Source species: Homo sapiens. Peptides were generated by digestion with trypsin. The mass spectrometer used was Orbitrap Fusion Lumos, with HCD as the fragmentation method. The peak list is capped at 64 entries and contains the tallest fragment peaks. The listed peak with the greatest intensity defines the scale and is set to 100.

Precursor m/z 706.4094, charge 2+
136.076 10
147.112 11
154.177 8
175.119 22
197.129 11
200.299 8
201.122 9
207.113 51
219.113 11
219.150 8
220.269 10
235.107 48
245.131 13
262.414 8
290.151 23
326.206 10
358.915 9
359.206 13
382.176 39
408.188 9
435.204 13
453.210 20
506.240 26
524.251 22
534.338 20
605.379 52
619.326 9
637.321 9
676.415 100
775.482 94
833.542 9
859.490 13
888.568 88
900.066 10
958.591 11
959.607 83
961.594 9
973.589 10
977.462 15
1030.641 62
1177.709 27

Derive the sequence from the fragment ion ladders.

For the precursor at m/z 706.4094 in charge state 2+, the neutral mass is 1410.804 Da.

Series: y; read from: C-terminus; start: water plus a proton (19.018):
y1 175.119: +156.101 = R
y? 534.338: +359.219 = an unassigned stretch
y? 605.379: +71.041 = A
y? 676.415: +71.036 = A
y? 775.482: +99.067 = V
y? 888.568: +113.086 = L/I
y? 959.607: +71.039 = A
y? 1030.641: +71.034 = A
y? 1177.709: +147.068 = F
From the last y ion to the whole peptide (MH+): 234.10 = tentatively A + Y, or F + S, or H + P, order unknown

b ions: N-terminus first, starting mass one proton (1.007):
b2 235.107: +234.100 = tentatively A + Y, or F + S, or H + P, order unknown
b3 382.176: +147.069 = F
b4 453.210: +71.034 = A
b5 524.251: +71.041 = A

The steps fix [234.100 Da]FAALVAA[359.219 Da]R, where a mass stands for residues that they leave open. L is written for L/I.

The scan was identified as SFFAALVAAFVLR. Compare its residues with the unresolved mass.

Gap 234.100 -> SF (234.100)
Gap 359.219 -> FVL (359.221)
The whole peptide comes to 1410.802 Da, against 1410.804 measured.

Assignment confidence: 0.99
Ions assigned: 175.12 = y1 | 534.34 = y4 | 605.38 = y5 | 676.42 = y6 | 775.48 = y7 | 888.57 = y8 | 959.61 = y9 | 1030.64 = y10 | 1177.71 = y11 | 235.11 = b2 | 382.18 = b3 | 453.21 = b4 | 524.25 = b5 | 435.20 = b4-H2O | 506.24 = b5-H2O | 619.33 = b6-H2O | 207.11 = a2 | 219.11 = internal FA | 290.15 = internal FAA